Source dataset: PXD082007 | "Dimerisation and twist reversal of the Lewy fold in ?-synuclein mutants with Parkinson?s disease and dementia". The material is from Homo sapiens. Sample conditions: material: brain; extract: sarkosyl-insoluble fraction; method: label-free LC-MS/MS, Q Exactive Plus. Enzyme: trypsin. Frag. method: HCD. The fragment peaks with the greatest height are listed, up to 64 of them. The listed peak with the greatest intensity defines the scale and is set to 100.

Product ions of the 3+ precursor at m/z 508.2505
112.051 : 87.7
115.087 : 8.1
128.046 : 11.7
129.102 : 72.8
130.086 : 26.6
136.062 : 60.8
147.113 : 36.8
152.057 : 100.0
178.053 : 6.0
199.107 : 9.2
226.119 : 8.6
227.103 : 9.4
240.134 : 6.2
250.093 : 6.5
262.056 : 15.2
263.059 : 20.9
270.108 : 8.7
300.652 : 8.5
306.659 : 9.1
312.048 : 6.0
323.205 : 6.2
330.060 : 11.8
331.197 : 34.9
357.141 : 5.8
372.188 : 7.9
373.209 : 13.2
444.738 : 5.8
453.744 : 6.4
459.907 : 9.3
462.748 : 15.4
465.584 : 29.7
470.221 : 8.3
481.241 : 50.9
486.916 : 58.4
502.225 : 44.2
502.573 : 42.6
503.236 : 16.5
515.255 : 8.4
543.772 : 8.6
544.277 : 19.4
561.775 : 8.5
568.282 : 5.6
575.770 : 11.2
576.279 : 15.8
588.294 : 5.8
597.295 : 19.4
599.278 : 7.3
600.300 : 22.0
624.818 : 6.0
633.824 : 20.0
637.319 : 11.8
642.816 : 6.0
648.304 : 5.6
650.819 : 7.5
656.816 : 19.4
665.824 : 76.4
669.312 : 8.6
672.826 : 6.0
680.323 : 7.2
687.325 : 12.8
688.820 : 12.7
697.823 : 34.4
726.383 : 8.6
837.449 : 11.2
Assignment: KGADGVM(ox)RTM(ox)APEK (confidence 90%)
Modified residues: oxidation on M7 and oxidation on M10
Chemical formula: C61H107N19O22S2
Precursor mass error: +1.1 ppm
Matched intensity: 35%
Bond coverage: 5 of 13
Source protein: Clathrin coat assembly protein AP180 (SNAP91, O60641)
Species: Homo sapiens
Order not fixed by the main ion series: A3-D4, G5-A11, P12-E13
Assigned peaks:
112.051 : 87.7 "?"
115.087 : 8.1 "?"
128.046 : 11.7 "?"
129.102 : 72.8 "y1-H2O"
130.086 : 26.6 "y1-NH3"
136.062 : 60.8 "?"
147.113 : 36.8 "y1"
152.057 : 100.0 "?"
178.053 : 6.0 "?"
199.107 : 9.2 "?"
226.119 : 8.6 "?"
227.103 : 9.4 "?"
240.134 : 6.2 "b3-NH3"
250.093 : 6.5 "?"
262.056 : 15.2 "?"
263.059 : 20.9 "?"
270.108 : 8.7 "?"
300.652 : 8.5 "?"
306.659 : 9.1 "?"
312.048 : 6.0 "?"
323.205 : 6.2 "?"
330.060 : 11.8 "?"
331.197 : 34.9 "?"
357.141 : 5.8 "?"
372.188 : 7.9 "b4"
373.209 : 13.2 "y3"
444.738 : 5.8 "?"
453.744 : 6.4 "?"
459.907 : 9.3 "?"
462.748 : 15.4 "?"
465.584 : 29.7 "?"
470.221 : 8.3 "?"
481.241 : 50.9 "?"
486.916 : 58.4 "precursor-CH4SO+++"
502.225 : 44.2 "?"
502.573 : 42.6 "precursor-NH3+++"
503.236 : 16.5 "?"
515.255 : 8.4 "?"
543.772 : 8.6 "?"
544.277 : 19.4 "y10-CH4SO++"
561.775 : 8.5 "?"
568.282 : 5.6 "?"
575.770 : 11.2 "b11++"
576.279 : 15.8 "y10++"
588.294 : 5.8 "?"
597.295 : 19.4 "?"
599.278 : 7.3 "?"
600.300 : 22.0 "?"
624.818 : 6.0 "?"
633.824 : 20.0 "?"
637.319 : 11.8 "?"
642.816 : 6.0 "?"
648.304 : 5.6 "?"
650.819 : 7.5 "?"
656.816 : 19.4 "?"
665.824 : 76.4 "y13-CH4SO++"
669.312 : 8.6 "y12++"
672.826 : 6.0 "?"
680.323 : 7.2 "?"
687.325 : 12.8 "?"
688.820 : 12.7 "b13++"
697.823 : 34.4 "y13++"
726.383 : 8.6 "?"
837.449 : 11.2 "?"